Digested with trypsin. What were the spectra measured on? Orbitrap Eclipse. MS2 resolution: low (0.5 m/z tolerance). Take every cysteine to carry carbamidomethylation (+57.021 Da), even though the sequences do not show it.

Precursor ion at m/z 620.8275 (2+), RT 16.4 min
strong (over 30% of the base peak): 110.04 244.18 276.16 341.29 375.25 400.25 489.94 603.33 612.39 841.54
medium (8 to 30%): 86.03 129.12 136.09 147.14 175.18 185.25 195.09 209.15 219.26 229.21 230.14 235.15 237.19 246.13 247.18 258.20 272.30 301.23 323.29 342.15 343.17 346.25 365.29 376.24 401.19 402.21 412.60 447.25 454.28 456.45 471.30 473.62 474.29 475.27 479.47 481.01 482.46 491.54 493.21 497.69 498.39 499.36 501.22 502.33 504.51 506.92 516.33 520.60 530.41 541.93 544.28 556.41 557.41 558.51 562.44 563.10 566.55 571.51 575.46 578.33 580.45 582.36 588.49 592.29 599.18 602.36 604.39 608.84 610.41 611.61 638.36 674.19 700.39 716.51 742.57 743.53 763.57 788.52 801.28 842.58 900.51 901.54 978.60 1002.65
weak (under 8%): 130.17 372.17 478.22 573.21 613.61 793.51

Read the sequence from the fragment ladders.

Precursor at m/z 620.8275 and 2+, hence neutral mass 1239.640 Da.

From a start of water plus a proton (19.018), the y ions read from the C-terminal end:
y1 147.14: +128.12 = K/Q
y2 244.18: +97.04 = P
y3 341.29: +97.11 = P
y4 478.22: +136.93 = H
y6 742.57: +264.35 = a mass that would fit T + Y
y7 841.54: +98.97 = V
y8 978.60: +137.06 = H
Whole peptide (MH+) minus the last y ion: 262.05 = a mass that would fit D + F, or D + M(+15.99), or M + M, or V + Y

Series: b; read from: N-terminus; start: a proton (1.007):
b(n) 400.25: +399.24 = residues not identified by this step
b(n) 499.36: +99.11 = V
b(n) 900.51: +401.15 = residues not identified by this step
Gap from the last b ion to MH+ - H2O: 322.13 = residues not identified by this step

Partial sequence: <262.05>HV<264.35>HPP(K/Q).

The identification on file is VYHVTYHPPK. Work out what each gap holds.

Gap 262.05 -> VY (262.132)
Gap 264.35 -> TY (264.111)
Its calculated mass is 1239.640 Da, and the precursor gives 1239.640.

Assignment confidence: high, 99%
Annotation:
  110.04 imm H
  129.12 y1-H2O
  136.09 imm Y
  147.14 y1
  235.15 a2
  244.18 y2
  323.29 y3-H2O
  341.29 y3
  372.17 a3
  400.25 b3
  401.19 b3 iso1
  471.30 a4
  478.22 y4
  489.94 y8++
  499.36 b4
  571.51 y9++
  582.36 b5-H2O
  742.57 y6
  743.53 y6 iso1
  841.54 y7
  842.58 y7 iso1
  900.51 b7
  978.60 y8